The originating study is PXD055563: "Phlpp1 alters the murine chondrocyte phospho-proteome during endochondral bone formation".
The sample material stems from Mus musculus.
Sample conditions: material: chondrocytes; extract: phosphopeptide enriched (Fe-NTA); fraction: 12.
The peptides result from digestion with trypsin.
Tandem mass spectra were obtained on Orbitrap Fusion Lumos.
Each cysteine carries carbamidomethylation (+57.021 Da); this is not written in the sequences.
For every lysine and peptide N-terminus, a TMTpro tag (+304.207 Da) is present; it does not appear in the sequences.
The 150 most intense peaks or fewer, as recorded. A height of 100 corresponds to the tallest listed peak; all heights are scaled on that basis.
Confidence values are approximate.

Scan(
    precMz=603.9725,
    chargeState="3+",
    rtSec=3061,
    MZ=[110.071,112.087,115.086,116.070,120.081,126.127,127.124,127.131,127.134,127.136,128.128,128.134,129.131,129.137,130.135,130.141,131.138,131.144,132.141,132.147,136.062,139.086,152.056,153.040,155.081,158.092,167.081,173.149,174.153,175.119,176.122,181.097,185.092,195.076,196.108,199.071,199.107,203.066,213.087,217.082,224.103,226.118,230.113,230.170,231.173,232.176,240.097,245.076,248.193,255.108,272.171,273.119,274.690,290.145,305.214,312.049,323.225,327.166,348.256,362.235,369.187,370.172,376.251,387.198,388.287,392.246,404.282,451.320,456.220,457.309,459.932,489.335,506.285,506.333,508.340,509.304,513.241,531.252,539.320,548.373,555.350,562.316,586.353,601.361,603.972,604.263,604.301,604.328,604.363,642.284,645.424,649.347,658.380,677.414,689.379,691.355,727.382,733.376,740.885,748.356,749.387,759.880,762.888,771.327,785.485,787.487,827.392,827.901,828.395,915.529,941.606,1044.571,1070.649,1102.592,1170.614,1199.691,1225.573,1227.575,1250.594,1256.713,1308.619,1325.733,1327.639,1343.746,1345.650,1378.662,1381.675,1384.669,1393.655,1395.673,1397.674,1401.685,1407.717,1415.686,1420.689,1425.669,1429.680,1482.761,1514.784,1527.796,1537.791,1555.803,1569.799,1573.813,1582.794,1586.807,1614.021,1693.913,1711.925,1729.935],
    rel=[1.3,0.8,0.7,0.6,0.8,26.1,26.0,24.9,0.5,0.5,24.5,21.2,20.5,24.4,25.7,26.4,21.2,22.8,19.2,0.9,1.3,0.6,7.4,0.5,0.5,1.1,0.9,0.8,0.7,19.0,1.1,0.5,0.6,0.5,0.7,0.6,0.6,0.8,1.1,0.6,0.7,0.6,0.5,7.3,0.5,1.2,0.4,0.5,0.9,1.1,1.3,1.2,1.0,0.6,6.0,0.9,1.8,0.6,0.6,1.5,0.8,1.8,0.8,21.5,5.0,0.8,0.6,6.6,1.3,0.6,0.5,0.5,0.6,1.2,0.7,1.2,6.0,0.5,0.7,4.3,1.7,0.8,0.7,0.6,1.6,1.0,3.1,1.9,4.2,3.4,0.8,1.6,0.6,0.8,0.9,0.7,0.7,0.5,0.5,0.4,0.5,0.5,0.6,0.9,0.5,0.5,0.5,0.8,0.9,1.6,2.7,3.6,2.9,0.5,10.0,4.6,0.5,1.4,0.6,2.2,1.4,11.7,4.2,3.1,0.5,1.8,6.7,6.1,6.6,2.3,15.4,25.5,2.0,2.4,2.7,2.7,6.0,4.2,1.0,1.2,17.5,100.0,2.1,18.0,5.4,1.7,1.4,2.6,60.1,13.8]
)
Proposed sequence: GFKEEGS[Phospho]PDR
Conf.: 0.99
Precursor error: +0.1 ppm | Backbone bonds with an ion: 9 of 9 | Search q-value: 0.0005 | Organism: Mus musculus | Residues the ladder does not order: none
Matched peaks: 175.119 (y1+), 290.145 (y2+), 387.198 (y3+), 362.235 (b1+), 509.304 (b2+), 941.606 (b3+), 1070.649 (b4+), 1199.691 (b5+), 1256.713 (b6+), 158.092 (y1-NH3+), 273.119 (y2-NH3+), 369.187 (y3-H2O+), 370.172 (y3-NH3+), 456.220 (y4-H3PO4+), 513.241 (y5-H3PO4+), 642.284 (y6-H3PO4+), 771.327 (y7-H3PO4+), 1325.733 (b7-H3PO4+), 603.972 (parent+++), 112.087 (immonium R-NH3), 120.081 (immonium F), 305.214 (cleaved tag), 126.127 (reporter), 127.124 (reporter), 127.131 (reporter), 127.134 (reporter), 127.136 (reporter), 128.128 (reporter), 128.134 (reporter), 129.131 (reporter), 129.137 (reporter), 130.135 (reporter), 130.141 (reporter), 131.138 (reporter), 131.144 (reporter), 132.141 (reporter), 132.147 (reporter), 176.122 (y1+ isotope), 604.301 (parent+++ isotope)